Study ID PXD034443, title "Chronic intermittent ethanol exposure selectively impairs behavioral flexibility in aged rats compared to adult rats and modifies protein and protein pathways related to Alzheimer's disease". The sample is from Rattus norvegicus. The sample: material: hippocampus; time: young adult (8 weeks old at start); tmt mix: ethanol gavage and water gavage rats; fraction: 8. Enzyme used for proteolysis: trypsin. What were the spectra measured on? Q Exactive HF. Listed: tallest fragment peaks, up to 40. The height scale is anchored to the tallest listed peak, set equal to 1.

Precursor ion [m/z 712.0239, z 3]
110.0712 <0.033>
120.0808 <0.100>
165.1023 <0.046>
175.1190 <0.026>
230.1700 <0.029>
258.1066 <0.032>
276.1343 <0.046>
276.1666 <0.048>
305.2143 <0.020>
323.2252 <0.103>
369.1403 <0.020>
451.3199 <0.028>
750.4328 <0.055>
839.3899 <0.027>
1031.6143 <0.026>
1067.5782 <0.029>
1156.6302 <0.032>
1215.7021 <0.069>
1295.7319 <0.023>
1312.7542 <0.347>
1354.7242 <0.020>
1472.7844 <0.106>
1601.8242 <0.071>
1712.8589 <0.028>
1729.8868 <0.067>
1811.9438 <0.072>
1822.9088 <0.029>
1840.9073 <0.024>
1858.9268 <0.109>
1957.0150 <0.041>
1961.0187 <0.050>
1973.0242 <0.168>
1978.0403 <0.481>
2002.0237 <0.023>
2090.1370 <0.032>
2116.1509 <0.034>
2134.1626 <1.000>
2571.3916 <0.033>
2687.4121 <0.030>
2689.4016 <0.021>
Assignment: FQEQEC(cam)PPSPEPTRK(tmtpro)
Confidence: 0.99
Close rivals: none found
PTMs: carbamidomethylation on C6 and a TMTpro tag on K15; Bond coverage: 8 of 14; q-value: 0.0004; Protein: RCG40097 (Rras2, F7ESH4); Protein positions: 178-192; Species: Rattus norvegicus; Precursor neutral mass: 2133.050 Da; Stretches of unproven order: F1-Q2, P8-S9, P10-R14
Peak labels:
110.0712 <0.033> <unassigned>
120.0808 <0.100> <immonium F>
165.1023 <0.046> <unassigned>
175.1190 <0.026> <unassigned>
230.1700 <0.029> <unassigned>
258.1066 <0.032> <unassigned>
276.1343 <0.046> <b2>
276.1666 <0.048> <unassigned>
305.2143 <0.020> <tag ion>
323.2252 <0.103> <unassigned>
369.1403 <0.020> <unassigned>
451.3199 <0.028> <y1>
750.4328 <0.055> <unassigned>
839.3899 <0.027> <unassigned>
1031.6143 <0.026> <y6>
1067.5782 <0.029> <unassigned>
1156.6302 <0.032> <unassigned>
1215.7021 <0.069> <y8>
1295.7319 <0.023> <y9-NH3>
1312.7542 <0.347> <y9>
1354.7242 <0.020> <unassigned>
1472.7844 <0.106> <y10>
1601.8242 <0.071> <y11>
1712.8589 <0.028> <y12-NH3>
1729.8868 <0.067> <y12>
1811.9438 <0.072> <unassigned>
1822.9088 <0.029> <unassigned>
1840.9073 <0.024> <y13-H2O>
1858.9268 <0.109> <y13>
1957.0150 <0.041> <unassigned>
1961.0187 <0.050> <unassigned>
1973.0242 <0.168> <unassigned>
1978.0403 <0.481> <unassigned>
2002.0237 <0.023> <unassigned>
2090.1370 <0.032> <unassigned>
2116.1509 <0.034> <unassigned>
2134.1626 <1.000> <unassigned>
2571.3916 <0.033> <unassigned>
2687.4121 <0.030> <unassigned>
2689.4016 <0.021> <unassigned>